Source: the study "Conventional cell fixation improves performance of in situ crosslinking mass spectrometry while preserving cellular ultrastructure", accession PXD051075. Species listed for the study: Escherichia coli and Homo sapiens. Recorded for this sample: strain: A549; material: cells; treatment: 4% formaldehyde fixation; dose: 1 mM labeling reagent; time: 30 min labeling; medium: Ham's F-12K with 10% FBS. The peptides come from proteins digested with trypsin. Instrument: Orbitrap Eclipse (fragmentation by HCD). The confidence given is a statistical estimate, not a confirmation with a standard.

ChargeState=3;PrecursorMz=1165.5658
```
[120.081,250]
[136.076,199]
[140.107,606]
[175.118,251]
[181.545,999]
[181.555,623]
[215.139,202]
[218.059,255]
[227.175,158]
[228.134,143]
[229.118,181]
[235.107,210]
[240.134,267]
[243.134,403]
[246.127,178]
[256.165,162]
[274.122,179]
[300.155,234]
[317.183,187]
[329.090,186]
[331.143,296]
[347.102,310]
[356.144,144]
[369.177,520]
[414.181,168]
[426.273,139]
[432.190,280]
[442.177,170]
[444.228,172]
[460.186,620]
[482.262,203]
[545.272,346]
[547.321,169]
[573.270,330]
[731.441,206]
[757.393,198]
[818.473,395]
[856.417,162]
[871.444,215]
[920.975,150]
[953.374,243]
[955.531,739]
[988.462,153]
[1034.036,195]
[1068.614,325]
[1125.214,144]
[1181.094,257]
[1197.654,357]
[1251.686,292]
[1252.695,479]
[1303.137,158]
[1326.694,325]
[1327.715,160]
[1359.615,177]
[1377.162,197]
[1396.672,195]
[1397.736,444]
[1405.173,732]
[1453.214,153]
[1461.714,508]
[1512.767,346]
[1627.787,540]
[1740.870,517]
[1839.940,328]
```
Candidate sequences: {"IEGC[+57.0215]IIGFDEYMNLVLDDAEEIHSK[+56.0262]TK[+56.0262]SR": 0.90}
Modifications: carbamidomethylation on C4, propionylation on K25 and propionylation on K27; Calculated mass: 3493.6745 Da; Cleavages seen: 21 of 28; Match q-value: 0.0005; Taxon: Homo sapiens
Fragment matches:
```
[120.081,250] <immonium F>
[136.076,199] <immonium Y>
[140.107,606] <unassigned>
[175.118,251] <y1>
[181.545,999] <unassigned>
[181.555,623] <unassigned>
[215.139,202] <a2>
[218.059,255] <internal GC[+57.0215]>
[227.175,158] <internal II>
[228.134,143] <internal NL>
[229.118,181] <internal LD>
[235.107,210] <unassigned>
[240.134,267] <unassigned>
[243.134,403] <b2>
[246.127,178] <internal C[+57.0215]I-CO>
[256.165,162] <unassigned>
[274.122,179] <internal C[+57.0215]I>
[300.155,234] <b3>
[317.183,187] <unassigned>
[329.090,186] <internal EGC[+57.0215]-H2O>
[331.143,296] <internal GC[+57.0215]I>
[347.102,310] <internal EGC[+57.0215]>
[356.144,144] <unassigned>
[369.177,520] <unassigned>
[414.181,168] <unassigned>
[426.273,139] <unassigned>
[432.190,280] <a4>
[442.177,170] <b4-H2O>
[444.228,172] <internal GC[+57.0215]II>
[460.186,620] <b4>
[482.262,203] <unassigned>
[545.272,346] <a5>
[547.321,169] <y4>
[573.270,330] <b5>
[731.441,206] <y5>
[757.393,198] <unassigned>
[818.473,395] <y6>
[856.417,162] <unassigned>
[871.444,215] <unassigned>
[920.975,150] <unassigned>
[953.374,243] <unassigned>
[955.531,739] <y7>
[988.462,153] <unassigned>
[1034.036,195] <y17^2>
[1068.614,325] <y8>
[1125.214,144] <unassigned>
[1181.094,257] <y19^2>
[1197.654,357] <y9>
[1251.686,292] <unassigned>
[1252.695,479] <unassigned>
[1303.137,158] <y21^2>
[1326.694,325] <y10>
[1327.715,160] <unassigned>
[1359.615,177] <unassigned>
[1377.162,197] <unassigned>
[1396.672,195] <unassigned>
[1397.736,444] <y11>
[1405.173,732] <y23^2>
[1453.214,153] <y24-NH3^2>
[1461.714,508] <y24^2>
[1512.767,346] <y12>
[1627.787,540] <y13>
[1740.870,517] <y14>
[1839.940,328] <y15>
```